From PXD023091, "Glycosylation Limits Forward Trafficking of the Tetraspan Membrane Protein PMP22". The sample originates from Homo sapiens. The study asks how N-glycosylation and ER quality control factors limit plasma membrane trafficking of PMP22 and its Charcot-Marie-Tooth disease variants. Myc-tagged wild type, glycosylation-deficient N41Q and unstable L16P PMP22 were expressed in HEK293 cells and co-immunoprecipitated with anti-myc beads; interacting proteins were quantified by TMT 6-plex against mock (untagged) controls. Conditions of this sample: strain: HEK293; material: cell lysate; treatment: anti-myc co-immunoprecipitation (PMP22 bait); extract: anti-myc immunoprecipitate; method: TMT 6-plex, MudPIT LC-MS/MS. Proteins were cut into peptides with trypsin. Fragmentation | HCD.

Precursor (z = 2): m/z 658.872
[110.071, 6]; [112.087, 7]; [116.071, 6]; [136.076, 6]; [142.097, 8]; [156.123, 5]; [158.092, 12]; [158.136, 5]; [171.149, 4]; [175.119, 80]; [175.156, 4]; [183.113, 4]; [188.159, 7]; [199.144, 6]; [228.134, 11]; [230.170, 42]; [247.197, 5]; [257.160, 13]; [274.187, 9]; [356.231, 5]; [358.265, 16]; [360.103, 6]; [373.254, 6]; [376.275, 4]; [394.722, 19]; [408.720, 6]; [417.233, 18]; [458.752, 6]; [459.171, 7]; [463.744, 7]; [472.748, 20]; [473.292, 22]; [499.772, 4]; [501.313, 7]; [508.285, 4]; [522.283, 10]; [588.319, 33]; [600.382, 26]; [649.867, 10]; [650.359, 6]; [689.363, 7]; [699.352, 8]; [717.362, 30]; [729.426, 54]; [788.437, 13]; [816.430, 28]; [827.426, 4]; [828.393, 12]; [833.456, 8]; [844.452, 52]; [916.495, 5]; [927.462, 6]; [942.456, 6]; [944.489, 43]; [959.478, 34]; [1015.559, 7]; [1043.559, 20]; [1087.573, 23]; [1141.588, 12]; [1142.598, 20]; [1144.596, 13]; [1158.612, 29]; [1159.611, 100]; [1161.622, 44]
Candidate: [TMT6plex]-KDDEVQVVR
How sure: 0.95
Close rivals: K[TMT6plex]DDEVQVVR, probability 0.05
Modified residues: a TMT 6/10/11-plex tag on the N-terminus
Monoisotopic mass: 1315.7299 Da
Intensity explained: 65%
Bonds covered: 8 of 8
Ion assignments, assuming the first:
175.119 → y1
274.187 → y2
373.254 → y3
501.313 → y4
600.382 → y5
729.426 → y6
844.452 → y7
959.478 → y8
358.265 → b1
473.292 → b2
588.319 → b3
717.362 → b4
816.430 → b5
408.720 → b5^2
944.489 → b6
472.748 → b6^2
1043.559 → b7
522.283 → b7^2
158.092 → y1-NH3
257.160 → y2-NH3
356.231 → y3-NH3
827.426 → y7-NH3
942.456 → y8-NH3
699.352 → b4-H2O
927.462 → b6-NH3
463.744 → b6-H2O^2
689.363 → a4
788.437 → a5
916.495 → a6
1015.559 → a7
649.867 → precursor-H2O^2
650.359 → precursor-NH3^2
171.149 → internal-VV-CO
199.144 → internal-VV
228.134 → internal-VQ
360.103 → internal-DDE
459.171 → internal-DDEV
112.087 → Imm-R-NH3
230.170 → cleaved tag